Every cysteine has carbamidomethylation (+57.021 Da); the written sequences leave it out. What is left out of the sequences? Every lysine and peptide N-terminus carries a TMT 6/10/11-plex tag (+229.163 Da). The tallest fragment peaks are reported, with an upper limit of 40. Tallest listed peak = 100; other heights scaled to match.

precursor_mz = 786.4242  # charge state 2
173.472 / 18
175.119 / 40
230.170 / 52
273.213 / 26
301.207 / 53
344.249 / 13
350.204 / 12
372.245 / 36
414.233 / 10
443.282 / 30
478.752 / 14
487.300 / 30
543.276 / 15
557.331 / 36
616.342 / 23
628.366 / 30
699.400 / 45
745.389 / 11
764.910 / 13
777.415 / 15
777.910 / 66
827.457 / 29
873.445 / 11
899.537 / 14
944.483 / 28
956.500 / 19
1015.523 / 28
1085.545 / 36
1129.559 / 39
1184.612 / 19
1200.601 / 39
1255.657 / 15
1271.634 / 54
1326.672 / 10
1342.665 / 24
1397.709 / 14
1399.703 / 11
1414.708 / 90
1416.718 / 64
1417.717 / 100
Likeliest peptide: AAANAAQEEVAAAR 99%
Mods: only the fixed ones
Precursor mass error: +4.6 ppm
Intensity explained: 67%
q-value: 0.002
Species: Chlamydomonas reinhardtii
Precursor neutral mass: 1570.834 Da
Fragment matches: 175.119 (y1) | 487.300 (y5) | 616.342 (y6) | 745.389 (y7) | 873.445 (y8) | 944.483 (y9) | 1015.523 (y10) | 1129.559 (y11) | 1200.601 (y12) | 1271.634 (y13) | 301.207 (b1) | 372.245 (b2) | 443.282 (b3) | 557.331 (b4) | 628.366 (b5) | 699.400 (b6) | 827.457 (b7) | 956.500 (b8) | 1085.545 (b9) | 1184.612 (b10) | 1255.657 (b11) | 273.213 (a1) | 344.249 (a2) | 777.415 (parent-H2O++) | 777.910 (parent-NH3++) | 230.170 (tag ion)

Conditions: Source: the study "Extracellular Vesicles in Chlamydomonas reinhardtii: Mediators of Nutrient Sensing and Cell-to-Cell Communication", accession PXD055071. Organism(s): Chlamydomonas reinhardtii. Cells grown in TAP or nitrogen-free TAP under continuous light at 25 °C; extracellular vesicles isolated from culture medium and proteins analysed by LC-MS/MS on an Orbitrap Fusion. Sample details: material: extracellular vesicles from culture medium. Enzyme used for proteolysis: trypsin. MS2 spectra: HCD, acquired on Orbitrap Fusion.